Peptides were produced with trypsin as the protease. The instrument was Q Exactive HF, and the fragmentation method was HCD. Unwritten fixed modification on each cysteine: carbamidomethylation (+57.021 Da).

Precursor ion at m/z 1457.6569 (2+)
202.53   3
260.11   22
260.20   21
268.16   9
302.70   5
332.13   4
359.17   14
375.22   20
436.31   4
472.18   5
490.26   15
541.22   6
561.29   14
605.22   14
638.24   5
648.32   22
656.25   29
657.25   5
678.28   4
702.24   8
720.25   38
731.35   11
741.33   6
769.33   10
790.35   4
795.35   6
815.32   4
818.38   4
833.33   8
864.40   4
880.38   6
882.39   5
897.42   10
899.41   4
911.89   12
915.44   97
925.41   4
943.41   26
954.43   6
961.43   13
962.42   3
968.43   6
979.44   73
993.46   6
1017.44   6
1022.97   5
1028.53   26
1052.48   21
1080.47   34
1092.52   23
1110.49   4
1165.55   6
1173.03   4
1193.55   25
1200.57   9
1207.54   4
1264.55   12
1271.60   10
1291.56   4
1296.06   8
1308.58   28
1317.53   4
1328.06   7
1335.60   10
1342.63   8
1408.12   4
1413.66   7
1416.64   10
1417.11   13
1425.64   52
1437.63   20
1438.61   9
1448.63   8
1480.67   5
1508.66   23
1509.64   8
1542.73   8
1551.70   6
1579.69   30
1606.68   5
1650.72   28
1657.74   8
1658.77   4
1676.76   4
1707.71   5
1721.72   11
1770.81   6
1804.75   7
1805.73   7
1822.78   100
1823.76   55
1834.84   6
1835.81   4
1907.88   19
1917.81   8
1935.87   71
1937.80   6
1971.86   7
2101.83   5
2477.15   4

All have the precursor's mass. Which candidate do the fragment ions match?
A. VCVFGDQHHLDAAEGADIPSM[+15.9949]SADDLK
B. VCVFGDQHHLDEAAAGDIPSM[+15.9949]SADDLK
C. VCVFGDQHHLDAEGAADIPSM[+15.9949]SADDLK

B.

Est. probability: 0.99
Ions assigned: b2 (260.11) | y2 (260.20) | internal PSM[+15.9949] (332.13) | b3 (359.17) | y3 (375.22) | y4 (490.26) | y5 (561.29) | internal PSM[+15.9949]SAD (605.22) | y6 (648.32) | b6 (678.28) | b14^2 (790.35) | y7 (795.35) | y8-CH4SO (818.38) | y8 (882.39) | b17^2 (911.89) | y9-CH4SO (915.44) | b8-H2O (925.41) | b8 (943.41) | y9-H2O (961.43) | y9-NH3 (962.42) | b18^2 (968.43) | y9 (979.44) | y10-CH4SO (1028.53) | a9 (1052.48) | b9 (1080.47) | y10 (1092.52) | y21-NH3^2 (1110.49) | a10 (1165.55) | b10 (1193.55) | y12-CH4SO (1200.57) | y11 (1207.54) | y12 (1264.55) | b11-NH3 (1291.56) | b11 (1308.58) | b25^2 (1328.06) | y13 (1335.60) | y26^2 (1408.12) | p-CH4SO^2 (1425.64) | b12 (1437.63) | p-H2O^2 (1448.63) | a13 (1480.67) | b13 (1508.66) | y16-CH4SO (1542.73) | a14 (1551.70) | b14 (1579.69) | b15 (1650.72) | y17 (1721.72) | b17-H2O (1804.75) | b17-NH3 (1805.73) | b17 (1822.78) | y18 (1834.84) | y19-CH4SO (1907.88) | b18 (1935.87) | y19 (1971.86)